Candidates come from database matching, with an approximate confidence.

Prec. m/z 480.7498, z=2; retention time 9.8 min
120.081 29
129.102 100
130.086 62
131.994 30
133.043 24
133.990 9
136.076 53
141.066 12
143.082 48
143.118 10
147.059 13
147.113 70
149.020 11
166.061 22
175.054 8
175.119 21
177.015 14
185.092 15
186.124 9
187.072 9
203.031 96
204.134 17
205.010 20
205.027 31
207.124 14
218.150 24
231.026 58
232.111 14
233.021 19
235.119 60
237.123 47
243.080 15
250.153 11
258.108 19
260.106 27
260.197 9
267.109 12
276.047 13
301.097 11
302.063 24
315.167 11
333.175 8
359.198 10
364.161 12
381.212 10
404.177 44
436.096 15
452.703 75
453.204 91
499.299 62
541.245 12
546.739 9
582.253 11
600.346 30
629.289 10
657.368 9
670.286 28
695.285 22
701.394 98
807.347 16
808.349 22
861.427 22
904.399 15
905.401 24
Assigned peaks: 133.043 [imm C(cam)]; 175.119 [y1+]; 232.111 [a2+]; 250.153 [y4++]; 260.106 [b2+]; 499.299 [y4+]; 541.245 [b5-H2O+]; 600.346 [y5+]; 701.394 [y6+]; 861.427 [y7+]
Proposed peptide: VC(cam)TTPINR (secure)
Mods: carbamidomethylation on C2
Mass error: -0.8 ppm
Intensity explained: 18%
Cleavages seen: 5 of 7
Protein match: Cytoplasmic polyadenylation element-binding protein 1 (CPEB1, Q9BZB8)
Residues: 49-56
Taxon: Homo sapiens
Measured neutral mass: 959.485 Da
Order not fixed by the main ion series: P5-N7

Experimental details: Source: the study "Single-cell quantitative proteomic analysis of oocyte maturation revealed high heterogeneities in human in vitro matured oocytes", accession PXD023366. Species sampled: Homo sapiens. The sample: material: oocyte (single cell); time: germinal vesicle stage; treatment: none (immature). Protein cleavage by trypsin. MS2 spectra: HCD, acquired on Q Exactive HF.